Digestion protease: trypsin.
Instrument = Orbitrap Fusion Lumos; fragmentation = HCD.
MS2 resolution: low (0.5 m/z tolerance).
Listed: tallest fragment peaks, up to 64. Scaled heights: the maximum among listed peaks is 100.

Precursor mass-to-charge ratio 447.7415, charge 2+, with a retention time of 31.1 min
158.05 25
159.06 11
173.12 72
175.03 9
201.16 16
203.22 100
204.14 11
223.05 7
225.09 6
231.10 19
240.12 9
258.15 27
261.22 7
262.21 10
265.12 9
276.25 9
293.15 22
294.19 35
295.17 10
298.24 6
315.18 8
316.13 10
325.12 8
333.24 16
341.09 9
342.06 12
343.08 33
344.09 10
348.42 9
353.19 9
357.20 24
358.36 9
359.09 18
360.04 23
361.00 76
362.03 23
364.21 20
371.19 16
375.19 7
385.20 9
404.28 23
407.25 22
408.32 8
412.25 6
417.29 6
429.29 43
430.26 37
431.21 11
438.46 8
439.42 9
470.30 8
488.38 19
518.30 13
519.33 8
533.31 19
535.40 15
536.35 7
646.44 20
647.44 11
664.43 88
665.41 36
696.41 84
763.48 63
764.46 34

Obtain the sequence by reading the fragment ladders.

Precursor m/z 447.7415 at 2+ works out to 893.468 Da neutral mass.

y ladder, read from the C-terminal end, beginning with water plus a proton (19.018):
y2 294.19: +275.17 = a gap consistent with F + K/Q, or K/Q + M(+15.99)
y3 407.25: +113.06 = L/I
y4 535.40: +128.15 = K/Q
y5 664.43: +129.03 = E
y6 763.48: +99.05 = V
Beyond the last y ion, up to the whole peptide (MH+): 131.00 = M

Beginning at a proton (1.007), read the b ions from the N-terminus:
b2 231.10: +230.09 = a gap consistent with D + D, or E + T, or M + V
b3 360.04: +128.94 = E

Combined: MVE(K/Q)L[275.17]. These steps give only the mass of each gap. Each L may be isoleucine.

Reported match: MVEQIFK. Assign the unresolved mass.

The gap of 275.17 is FK, calculated 275.163.
The whole peptide comes to 893.468 Da, against 893.468 measured.

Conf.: secure, 98%
Fragment matches:
203.22 → a2
231.10 → b2
294.19 → y2
342.06 → b3-H2O
360.04 → b3
407.25 → y3
408.32 → y3 isotope
470.30 → b4-H2O
518.30 → y4-NH3
535.40 → y4
536.35 → y4 isotope
664.43 → y5
665.41 → y5 isotope
763.48 → y6
764.46 → y6 isotope